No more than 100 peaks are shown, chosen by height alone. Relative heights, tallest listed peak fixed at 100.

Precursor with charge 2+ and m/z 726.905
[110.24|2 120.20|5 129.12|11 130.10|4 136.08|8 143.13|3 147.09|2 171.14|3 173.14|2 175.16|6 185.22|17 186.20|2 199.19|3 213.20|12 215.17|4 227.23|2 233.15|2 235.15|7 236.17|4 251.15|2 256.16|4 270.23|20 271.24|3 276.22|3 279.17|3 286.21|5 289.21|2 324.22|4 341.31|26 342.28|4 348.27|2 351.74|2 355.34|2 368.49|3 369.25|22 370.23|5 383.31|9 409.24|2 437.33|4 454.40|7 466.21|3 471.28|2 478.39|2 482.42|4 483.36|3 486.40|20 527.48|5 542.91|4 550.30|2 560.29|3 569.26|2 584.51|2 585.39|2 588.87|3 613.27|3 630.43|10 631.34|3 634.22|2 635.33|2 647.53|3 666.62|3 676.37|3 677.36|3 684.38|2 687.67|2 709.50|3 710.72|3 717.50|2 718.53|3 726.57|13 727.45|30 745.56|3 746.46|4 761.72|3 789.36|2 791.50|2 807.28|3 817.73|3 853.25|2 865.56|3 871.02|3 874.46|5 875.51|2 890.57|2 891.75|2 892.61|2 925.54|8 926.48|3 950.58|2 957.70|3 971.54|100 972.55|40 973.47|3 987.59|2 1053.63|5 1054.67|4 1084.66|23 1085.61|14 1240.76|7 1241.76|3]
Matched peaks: 175.16 (y1 +R), 630.43 (y5), 874.46 (y7 +ED), 971.54 (y8 +P), 486.40 (y8(2+)), 1084.66 (y9 +I), 1240.76 (y11 +GV), 213.20 (b2 +LV), 270.23 (b3 +G), 369.25 (b4 +V), 482.42 (b5 +I), 185.22 (a2), 341.31 (a4), 454.40 (a5), 631.34 (y5 M+1), 875.51 (y7 M+1), 972.55 (y8 M+1), 1085.61 (y9 M+1), 1241.76 (y11 M+1)
Call: LVGVIPEDQS(fo)VLR
Probability correct: 85%
PTMs: formylation on S10
Chemical formula: C64H109N17O21
Share of listed intensity explained: 53%
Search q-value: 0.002
Measured neutral mass: 1451.795 Da
Residues whose order the peaks leave open: L1-V2, E7-D8, Q9-L12

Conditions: Enzyme: trypsin. The fragmentation method was HCD, and the measurements were made on Orbitrap Fusion. Fragment tolerance: 0.5 m/z.